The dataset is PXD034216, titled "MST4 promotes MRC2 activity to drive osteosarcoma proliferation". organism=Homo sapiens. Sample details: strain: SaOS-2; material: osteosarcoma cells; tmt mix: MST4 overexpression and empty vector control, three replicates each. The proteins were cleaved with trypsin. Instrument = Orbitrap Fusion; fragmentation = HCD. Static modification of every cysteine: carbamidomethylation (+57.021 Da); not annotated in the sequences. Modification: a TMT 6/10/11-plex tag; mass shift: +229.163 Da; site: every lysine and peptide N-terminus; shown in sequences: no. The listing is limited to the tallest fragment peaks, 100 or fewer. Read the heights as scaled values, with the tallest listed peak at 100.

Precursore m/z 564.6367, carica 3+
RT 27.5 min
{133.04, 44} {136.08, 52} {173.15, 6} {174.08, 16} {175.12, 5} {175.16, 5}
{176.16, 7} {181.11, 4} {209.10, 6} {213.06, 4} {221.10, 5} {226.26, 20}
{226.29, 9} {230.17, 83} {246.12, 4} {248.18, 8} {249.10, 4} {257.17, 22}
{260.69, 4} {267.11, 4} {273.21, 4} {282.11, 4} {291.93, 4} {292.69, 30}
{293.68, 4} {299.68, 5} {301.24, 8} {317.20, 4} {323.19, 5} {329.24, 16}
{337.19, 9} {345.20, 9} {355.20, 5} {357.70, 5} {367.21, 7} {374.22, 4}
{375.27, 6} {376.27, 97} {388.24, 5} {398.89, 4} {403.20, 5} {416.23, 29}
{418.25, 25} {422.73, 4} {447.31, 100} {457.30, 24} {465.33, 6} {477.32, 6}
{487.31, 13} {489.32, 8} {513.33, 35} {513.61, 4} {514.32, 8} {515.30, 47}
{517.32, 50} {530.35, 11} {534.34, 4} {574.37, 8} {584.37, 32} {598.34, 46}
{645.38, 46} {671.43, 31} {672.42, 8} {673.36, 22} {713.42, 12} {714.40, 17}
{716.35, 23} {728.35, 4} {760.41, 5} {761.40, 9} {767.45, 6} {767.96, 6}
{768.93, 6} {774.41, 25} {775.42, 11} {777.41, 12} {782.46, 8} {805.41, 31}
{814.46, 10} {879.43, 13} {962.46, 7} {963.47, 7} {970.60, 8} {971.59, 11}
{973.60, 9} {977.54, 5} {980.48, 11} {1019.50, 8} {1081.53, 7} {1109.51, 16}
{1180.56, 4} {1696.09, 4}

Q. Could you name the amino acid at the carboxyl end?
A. Lysine, i.e. K.

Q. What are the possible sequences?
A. STVQCLTCHK 0.99

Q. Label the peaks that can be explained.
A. {"133.04": "Imm-C(cam)", "230.17": "whole tag", "257.17": "y2++", "317.20": "b1", "337.19": "y3++", "376.27": "y1", "418.25": "b2", "489.32": "a3", "513.33": "y2", "517.32": "b3", "645.38": "b4", "673.36": "y3", "774.41": "y4", "777.41": "a5", "805.41": "b5"}

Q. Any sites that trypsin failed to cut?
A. Zero missed sites.

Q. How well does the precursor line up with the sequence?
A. m/z (calc) = 564.6373; error = -1.0 ppm.

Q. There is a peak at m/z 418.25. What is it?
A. The signal at m/z 418.25 corresponds to b2, namely the first 2 residues (ST), charge 1+.

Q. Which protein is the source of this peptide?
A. Ubiquitin carboxyl-terminal hydrolase 8 (USP8, P40818), residues 932 to 941.